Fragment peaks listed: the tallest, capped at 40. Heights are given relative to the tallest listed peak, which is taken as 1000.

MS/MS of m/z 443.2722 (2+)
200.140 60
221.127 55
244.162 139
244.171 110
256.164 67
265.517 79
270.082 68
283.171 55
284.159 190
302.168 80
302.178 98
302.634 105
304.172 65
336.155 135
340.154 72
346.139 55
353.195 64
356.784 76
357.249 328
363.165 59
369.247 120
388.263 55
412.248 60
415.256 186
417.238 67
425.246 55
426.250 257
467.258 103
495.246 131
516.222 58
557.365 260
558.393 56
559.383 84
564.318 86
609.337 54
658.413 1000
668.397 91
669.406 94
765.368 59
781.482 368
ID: NITSLLPK 99%
Mods: none; Chemical formula: C40H72N10O12; Explained intensity: 38%; Cleavages seen: 4 of 7; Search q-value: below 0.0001; Protein: Aspartate--tRNA ligase, mitochondrial (msd1, O94242); Position in protein: 317-324
Matched peaks: a2 = 200.140 | y2 = 244.162 | y3 = 357.249 | internal ITSL = 415.256 | y5 = 557.365 | y6 = 658.413

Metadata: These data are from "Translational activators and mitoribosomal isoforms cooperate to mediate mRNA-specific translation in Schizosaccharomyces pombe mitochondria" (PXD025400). Sample organism: Schizosaccharomyces pombe 927. Experimental condition: material: mitochondria; extract: anti-cMyc immunoprecipitate. Digestion was done with trypsin. Recorded on timsTOF Pro.